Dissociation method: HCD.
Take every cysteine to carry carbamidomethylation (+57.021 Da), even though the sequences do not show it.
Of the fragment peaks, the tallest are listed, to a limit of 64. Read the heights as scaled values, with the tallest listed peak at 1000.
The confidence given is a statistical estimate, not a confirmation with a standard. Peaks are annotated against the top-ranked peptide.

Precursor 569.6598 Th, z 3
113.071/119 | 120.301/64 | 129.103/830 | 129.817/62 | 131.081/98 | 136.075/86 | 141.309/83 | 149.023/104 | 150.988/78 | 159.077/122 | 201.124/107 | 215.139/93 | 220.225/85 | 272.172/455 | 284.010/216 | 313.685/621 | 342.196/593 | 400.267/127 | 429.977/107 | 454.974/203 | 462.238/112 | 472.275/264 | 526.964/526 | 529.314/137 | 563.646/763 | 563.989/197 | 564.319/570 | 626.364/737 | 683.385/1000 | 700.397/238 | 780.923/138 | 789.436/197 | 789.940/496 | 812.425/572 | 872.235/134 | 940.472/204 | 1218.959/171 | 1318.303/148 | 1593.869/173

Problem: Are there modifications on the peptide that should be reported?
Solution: No, none.

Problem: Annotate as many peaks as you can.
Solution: y2 272.172 | y3 400.267 | y4 529.314 | y5 626.364 | y5++ 313.685 | y6 683.385 | y6++ 342.196 | y7 812.425 | y8-NH3++ 462.238

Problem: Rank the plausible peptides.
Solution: ALARLELQEGPEKPR
Estimated probability: 99%

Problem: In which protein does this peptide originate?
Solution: Docking protein 2 (DOK2, O60496), residues 37 to 51.

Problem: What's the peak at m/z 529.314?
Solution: The peak at m/z 529.314 is y4: the last 4 residues (EKPR), charge 1+.